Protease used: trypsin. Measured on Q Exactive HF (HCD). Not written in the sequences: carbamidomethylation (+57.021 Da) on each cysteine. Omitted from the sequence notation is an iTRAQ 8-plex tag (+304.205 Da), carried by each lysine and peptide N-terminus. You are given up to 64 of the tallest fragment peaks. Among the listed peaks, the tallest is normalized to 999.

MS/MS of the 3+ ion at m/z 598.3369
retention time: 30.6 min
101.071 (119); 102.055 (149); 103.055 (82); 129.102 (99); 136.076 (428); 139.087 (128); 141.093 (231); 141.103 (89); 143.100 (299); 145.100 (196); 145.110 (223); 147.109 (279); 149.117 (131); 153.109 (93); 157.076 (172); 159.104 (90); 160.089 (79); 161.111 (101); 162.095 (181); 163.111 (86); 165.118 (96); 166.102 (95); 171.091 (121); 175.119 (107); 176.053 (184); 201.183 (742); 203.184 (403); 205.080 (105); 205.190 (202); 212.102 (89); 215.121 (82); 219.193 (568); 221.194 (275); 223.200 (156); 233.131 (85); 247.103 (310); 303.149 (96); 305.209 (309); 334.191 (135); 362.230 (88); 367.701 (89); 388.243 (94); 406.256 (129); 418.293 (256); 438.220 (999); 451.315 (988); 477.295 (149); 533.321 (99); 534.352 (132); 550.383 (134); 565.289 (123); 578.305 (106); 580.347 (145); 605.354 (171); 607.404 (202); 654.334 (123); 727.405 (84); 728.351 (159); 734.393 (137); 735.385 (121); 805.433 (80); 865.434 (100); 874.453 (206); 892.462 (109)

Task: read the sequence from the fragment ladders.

Precursor m/z = 598.3369, charge = 3+, neutral mass = 1791.989 Da.

y series, read from the C-terminus, starting from water plus a proton (19.018):
y1 451.315: +432.297 = K(+304.21)
y2 550.383: +99.068 = V
y3 607.404: +57.021 = G
From the final y ion to the whole peptide (MH+): 1185.59 = a stretch of undetermined residues

Start at 1.007 (a proton) and follow the b series from the N-terminus:
b1 406.256: +405.249 = T with the terminal +304.21
b2 477.295: +71.039 = A
b3 605.354: +128.059 = Q
b4 734.393: +129.039 = E
b5 805.433: +71.040 = A
b6 892.462: +87.029 = S

b 892.462 plus y 607.404 differs from the neutral mass plus two protons by 294.14 = perhaps F + F

From these steps alone: TAQEAS(294.14 Da)GVK.

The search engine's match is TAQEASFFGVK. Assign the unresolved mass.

294.14 Da is FF, whose residues add up to 294.137.
Whole peptide: calculated 1791.998 Da, measured 1791.989.

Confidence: almost certain, 99%
Marked peaks:
- 451.315: y1
- 550.383: y2
- 607.404: y3
- 406.256: b1
- 477.295: b2
- 605.354: b3
- 734.393: b4
- 805.433: b5
- 892.462: b6
- 874.453: b6-18
- 101.071: Imm-Q
- 102.055: Imm-E
- 305.209: tag ion